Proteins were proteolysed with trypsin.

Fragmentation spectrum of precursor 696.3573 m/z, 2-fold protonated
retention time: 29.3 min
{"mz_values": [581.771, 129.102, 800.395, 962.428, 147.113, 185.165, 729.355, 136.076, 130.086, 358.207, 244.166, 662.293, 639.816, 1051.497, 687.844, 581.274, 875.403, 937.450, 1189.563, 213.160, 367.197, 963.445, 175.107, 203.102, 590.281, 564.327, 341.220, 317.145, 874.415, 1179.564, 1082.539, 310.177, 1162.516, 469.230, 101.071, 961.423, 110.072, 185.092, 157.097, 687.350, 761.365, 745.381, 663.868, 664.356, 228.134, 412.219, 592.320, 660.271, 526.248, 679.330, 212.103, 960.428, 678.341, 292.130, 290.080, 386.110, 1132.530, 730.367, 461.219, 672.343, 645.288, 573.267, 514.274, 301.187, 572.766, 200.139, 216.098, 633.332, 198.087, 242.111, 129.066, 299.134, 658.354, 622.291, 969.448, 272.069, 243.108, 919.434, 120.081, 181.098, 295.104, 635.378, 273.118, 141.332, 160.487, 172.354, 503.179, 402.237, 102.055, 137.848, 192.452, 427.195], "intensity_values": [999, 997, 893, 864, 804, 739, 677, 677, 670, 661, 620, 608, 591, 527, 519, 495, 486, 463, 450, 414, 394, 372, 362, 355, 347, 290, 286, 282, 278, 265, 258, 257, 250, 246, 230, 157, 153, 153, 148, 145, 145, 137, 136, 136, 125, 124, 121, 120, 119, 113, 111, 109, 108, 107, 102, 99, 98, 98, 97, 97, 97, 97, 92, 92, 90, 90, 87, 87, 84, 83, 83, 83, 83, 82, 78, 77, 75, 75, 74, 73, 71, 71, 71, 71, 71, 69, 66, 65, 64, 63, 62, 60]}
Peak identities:
imm(Q) 101.071
imm(H) 110.072
imm(F) 120.081
internal-AG 129.066
y1-H2O 129.102
y1-NH3 130.086
imm(Y) 136.076
y1 147.113
a2 185.165
internal-GGT-H2O 198.087
internal-VQ-CO 200.139
b2 213.160
internal-GGT 216.098
internal-VQ 228.134
internal-QN 243.108
y2 310.177
b3 341.220
y3 367.197
y9++ 469.230
y10++ 526.248
a5 564.327
y11-H2O++ 581.274
y11-NH3++ 581.771
y11++ 590.281
b5 592.320
y12++ 639.816
parent-H2O++ 687.350
parent-NH3++ 687.844
y7 729.355
y8 800.395
y9-H2O 919.434
y9 937.450
y10 1051.497
b11 1082.539
y11 1179.564
Likeliest peptide: LVQNHAGGTFGYK (tentative, 50%); else IVQNHAGGTFGYK (tentative, 50%)
The I/L forms fit the peaks equally well.
Precursor neutral mass: 1390.700 Da